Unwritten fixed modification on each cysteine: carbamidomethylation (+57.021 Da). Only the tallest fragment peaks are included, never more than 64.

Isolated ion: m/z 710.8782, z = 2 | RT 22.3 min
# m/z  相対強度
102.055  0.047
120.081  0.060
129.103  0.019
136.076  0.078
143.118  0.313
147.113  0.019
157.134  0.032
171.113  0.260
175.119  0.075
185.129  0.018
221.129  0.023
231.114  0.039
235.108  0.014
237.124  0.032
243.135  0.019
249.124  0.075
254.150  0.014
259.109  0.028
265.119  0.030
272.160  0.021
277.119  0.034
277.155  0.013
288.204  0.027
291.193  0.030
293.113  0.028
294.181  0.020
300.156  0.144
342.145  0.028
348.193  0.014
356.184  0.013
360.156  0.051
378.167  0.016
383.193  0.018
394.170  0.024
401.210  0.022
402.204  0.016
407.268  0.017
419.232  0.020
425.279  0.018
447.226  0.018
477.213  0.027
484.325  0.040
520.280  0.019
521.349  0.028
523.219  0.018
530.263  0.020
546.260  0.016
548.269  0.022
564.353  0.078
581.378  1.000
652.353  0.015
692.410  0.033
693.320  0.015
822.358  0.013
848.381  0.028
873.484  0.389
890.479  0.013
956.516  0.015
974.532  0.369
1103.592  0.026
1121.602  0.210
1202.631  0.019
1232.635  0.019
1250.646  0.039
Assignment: GLEFTYEPPVLR
Estimated probability: 99%
Chemical formula: C67H101N15O19
Monoisotopic mass: 1419.7398 Da
Bonds covered: 8 of 11
Protein match: Tryptophanase (tnaA, Q9KN05)
Taxon: Vibrio cholerae
Measured neutral mass: 1419.742 Da
Explained peaks:
102.06 → immonium E
120.08 → immonium F
136.08 → immonium Y
143.12 → a2
171.11 → b2
175.12 → y1
221.13 → internal FT-28
231.11 → internal FT-18
237.12 → internal TY-28
243.14 → internal LE
249.12 → internal FT
259.11 → internal EF-18
265.12 → internal TY
272.16 → a3
277.12 → internal EF
288.20 → y2
293.11 → internal YE
294.18 → internal PPV
300.16 → b3
360.16 → internal EFT-18
378.17 → internal EFT
407.27 → internal PPVL
419.23 → a4
447.23 → b4
484.33 → y4
520.28 → a5
530.26 → b5-18
548.27 → b5
564.35 → y5-17
581.38 → y5
692.41 → y6-18
693.32 → b6-18
873.48 → y7
956.52 → y8-18
974.53 → y8
1103.59 → y9-18
1121.60 → y9
1232.64 → y10-18
1250.65 → y10

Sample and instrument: The sample originates from Vibrio cholerae O1 biovar El Tor str. N16961. Conditions of this sample: strain: N16961; material: membrane fraction; fraction: gel band 10. The proteins had been digested by trypsin. The data come from Orbitrap Fusion Lumos.